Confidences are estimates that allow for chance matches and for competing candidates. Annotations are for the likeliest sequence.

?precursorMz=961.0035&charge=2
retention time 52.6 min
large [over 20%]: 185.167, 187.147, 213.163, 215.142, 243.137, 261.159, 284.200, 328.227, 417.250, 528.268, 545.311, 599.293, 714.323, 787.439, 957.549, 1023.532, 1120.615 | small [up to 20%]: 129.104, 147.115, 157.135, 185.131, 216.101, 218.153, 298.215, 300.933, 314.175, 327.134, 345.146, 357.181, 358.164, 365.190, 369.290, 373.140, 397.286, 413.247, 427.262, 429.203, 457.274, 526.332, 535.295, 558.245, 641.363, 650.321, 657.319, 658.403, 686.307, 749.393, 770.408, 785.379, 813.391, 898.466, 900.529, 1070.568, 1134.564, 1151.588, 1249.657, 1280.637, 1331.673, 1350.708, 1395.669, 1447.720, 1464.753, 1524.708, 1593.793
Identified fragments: none
Top candidate: unidentified

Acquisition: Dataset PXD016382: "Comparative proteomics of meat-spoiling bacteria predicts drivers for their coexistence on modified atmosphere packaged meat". Sample conditions: material: bacterial cells; medium: meat simulation medium; time: exponential growth phase. The digesting enzyme was trypsin. MS2 spectra: HCD, acquired on Q Exactive HF-X.